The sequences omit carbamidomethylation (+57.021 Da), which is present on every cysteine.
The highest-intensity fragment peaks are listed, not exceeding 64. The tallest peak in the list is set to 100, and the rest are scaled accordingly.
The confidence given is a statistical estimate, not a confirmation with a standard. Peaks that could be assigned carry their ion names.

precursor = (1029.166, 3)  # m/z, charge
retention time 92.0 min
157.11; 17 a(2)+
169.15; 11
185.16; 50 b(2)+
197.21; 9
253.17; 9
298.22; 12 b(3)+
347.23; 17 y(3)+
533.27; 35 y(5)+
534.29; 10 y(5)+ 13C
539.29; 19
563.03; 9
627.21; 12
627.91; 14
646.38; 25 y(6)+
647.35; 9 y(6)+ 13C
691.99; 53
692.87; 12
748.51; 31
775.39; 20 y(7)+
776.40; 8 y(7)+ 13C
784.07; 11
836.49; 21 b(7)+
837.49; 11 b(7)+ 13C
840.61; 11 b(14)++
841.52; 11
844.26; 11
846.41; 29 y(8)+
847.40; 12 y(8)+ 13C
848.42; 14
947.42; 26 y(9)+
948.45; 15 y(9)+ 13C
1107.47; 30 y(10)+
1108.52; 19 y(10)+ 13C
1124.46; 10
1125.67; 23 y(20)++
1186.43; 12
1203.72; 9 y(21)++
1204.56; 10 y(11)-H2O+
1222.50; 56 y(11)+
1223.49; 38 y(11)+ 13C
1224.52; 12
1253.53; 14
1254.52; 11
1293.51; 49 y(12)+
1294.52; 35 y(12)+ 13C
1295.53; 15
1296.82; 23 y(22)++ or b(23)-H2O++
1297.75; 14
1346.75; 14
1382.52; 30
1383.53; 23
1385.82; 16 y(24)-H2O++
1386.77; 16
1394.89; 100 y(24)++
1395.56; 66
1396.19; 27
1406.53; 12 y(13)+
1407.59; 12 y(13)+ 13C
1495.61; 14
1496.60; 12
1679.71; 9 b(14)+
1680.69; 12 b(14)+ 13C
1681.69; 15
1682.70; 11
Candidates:
1) LALPVWRPPDFEEELADCTAELGETVK (prob. 90%)
Elemental formula: C138H213N33O45S; Matched intensity: 59%; From protein: Obscurin (OBSCN, Q5VST9); Position in protein: 6006-6032; Organism: Homo sapiens; Order not shown by the fragments: L1-A2, P4-W6, P8-E14, G23-E24, T25-K27

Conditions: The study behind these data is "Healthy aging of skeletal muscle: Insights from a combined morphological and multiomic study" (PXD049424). The sample originates from Homo sapiens. Sample details: material: skeletal muscle biopsy; clinical group: healthy (no neuromuscular disorder); extract: whole tissue protein lysate, tryptic digest. Digestion protease: trypsin. Fragment spectra were generated by HCD and measured on Orbitrap Fusion Lumos. MS2 resolution: low (0.5 m/z tolerance).